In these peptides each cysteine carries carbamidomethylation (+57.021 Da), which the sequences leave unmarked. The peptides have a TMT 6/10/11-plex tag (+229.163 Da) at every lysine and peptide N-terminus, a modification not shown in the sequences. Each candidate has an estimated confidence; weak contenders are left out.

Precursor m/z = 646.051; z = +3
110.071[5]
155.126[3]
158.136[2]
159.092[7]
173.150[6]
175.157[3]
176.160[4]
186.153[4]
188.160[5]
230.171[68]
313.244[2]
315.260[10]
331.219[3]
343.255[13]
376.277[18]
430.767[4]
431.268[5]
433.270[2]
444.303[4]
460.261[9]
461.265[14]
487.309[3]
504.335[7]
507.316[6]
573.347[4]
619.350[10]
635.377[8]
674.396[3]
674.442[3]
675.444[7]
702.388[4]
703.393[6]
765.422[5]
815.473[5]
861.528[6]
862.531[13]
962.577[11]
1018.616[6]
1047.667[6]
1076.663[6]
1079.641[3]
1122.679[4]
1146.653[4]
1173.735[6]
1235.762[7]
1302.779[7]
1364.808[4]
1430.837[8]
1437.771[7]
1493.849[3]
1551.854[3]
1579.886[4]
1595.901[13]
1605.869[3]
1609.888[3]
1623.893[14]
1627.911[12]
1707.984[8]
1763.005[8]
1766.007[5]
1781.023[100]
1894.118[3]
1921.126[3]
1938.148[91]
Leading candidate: LTEELKEQMK, 0.90
Modified residues: only the fixed ones
Matched intensity: 23%
Bonds covered: 8 of 9
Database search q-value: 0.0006
From protein: Structural maintenance of chromosomes protein 1A (SMC1A, Q14683)
Protein positions: 681-690
Precursor neutral mass: 1935.131 Da
Peak identities: 230.171 tag ion | 315.260 a1 | 343.255 b1 | 376.277 y1 | 444.303 b2 | 507.316 y2 | 573.347 b3 | 635.377 y3 | 674.396 a4 | 702.388 b4 | 815.473 b5

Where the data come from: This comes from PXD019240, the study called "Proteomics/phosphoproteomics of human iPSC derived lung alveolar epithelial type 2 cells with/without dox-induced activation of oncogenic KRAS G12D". The sample was sourced from Homo sapiens. The enzyme used for digestion was trypsin. The data come from Q Exactive HF-X. The software merged each recognised isotope cluster into one peak at charge 1.